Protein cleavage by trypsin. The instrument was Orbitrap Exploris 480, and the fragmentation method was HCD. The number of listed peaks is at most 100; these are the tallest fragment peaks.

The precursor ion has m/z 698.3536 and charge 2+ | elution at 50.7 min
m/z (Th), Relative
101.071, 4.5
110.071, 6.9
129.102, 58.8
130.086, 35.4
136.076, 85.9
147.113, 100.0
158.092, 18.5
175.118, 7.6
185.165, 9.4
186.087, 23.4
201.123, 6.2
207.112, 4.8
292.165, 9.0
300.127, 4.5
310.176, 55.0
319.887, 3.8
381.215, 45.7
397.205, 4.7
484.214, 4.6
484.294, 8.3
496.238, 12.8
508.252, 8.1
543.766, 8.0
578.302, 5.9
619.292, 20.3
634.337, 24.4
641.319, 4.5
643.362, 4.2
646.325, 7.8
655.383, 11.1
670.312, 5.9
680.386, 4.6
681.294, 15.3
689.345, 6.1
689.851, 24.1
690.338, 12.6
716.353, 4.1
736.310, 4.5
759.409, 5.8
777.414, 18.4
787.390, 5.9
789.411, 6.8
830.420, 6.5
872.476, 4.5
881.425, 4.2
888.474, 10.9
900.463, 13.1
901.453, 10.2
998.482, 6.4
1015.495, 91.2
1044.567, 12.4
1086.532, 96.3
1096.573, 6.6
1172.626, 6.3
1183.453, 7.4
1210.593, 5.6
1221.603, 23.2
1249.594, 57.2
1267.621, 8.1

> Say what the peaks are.
y1 +K (147.113), y2 +Y (310.176), y3 +A (381.215), y4 +D (496.238), y7 +PAL (777.414), y9 +YR (1096.573), b2 +NA (186.087), b3 +N (300.127), b5 +YR (619.292), b6 +P (716.353), b7 +A (787.390), b8 +L (900.463), b9 +D (1015.495), b9^2 (508.252), b10 +A (1086.532), b10^2 (543.766), b11 +Y (1249.594), y1-H2O (129.102), y1-NH3 (130.086), y2-H2O (292.165), y7-H2O (759.409), b9-NH3 (998.482), a2 (158.092), a8 (872.476), a11 (1221.603), p-H2O^2 (689.345), p-NH3^2 (689.851), int(PALD) (397.205), imm(Y) (136.076)

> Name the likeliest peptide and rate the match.
NANYRPALDAYK (confident)

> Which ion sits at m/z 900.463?
m/z 900.463, ion b8, the first 8 residues (NANYRPAL), charge 1+.

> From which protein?
Apple domain-containing protein (pRL110013, Q1M724, Rhizobium johnstonii), residues 233 to 244; the same sequence is also encoded elsewhere (other genes: 17).

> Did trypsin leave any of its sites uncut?
None.